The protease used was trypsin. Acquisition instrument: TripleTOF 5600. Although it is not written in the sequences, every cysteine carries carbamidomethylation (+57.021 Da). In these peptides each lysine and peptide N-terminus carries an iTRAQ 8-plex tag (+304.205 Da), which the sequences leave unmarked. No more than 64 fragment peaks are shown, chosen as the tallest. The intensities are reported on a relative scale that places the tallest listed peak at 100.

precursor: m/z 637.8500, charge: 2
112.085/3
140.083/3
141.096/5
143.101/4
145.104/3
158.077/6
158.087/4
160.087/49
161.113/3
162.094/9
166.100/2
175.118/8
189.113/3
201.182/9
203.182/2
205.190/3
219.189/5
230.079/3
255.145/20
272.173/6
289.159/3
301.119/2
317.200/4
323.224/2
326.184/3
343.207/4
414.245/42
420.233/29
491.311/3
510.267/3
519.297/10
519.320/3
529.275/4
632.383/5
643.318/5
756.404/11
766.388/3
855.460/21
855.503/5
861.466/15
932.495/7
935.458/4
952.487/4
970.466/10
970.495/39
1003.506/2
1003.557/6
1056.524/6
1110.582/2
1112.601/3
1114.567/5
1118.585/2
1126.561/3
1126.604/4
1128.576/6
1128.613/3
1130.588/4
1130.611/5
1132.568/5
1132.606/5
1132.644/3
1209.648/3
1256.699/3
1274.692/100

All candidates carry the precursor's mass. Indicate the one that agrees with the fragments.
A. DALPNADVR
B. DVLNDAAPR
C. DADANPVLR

Option B. Per candidate, the matched b and y ions number 3 for A, 12 for B and 3 for C.

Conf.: very strong
Fragment matches: 112.085 R-NH3 immonium, 175.118 y(1), 255.145 y(2)-NH3, 272.173 y(2), 326.184 y(3)-NH3, 343.207 y(3), 414.245 y(4), 420.233 b(1), 491.311 a(2), 529.275 y(5), 632.383 b(3), 643.318 y(6), 756.404 y(7), 855.460 y(8), 861.466 b(5), 932.495 b(6), 1274.692 precursor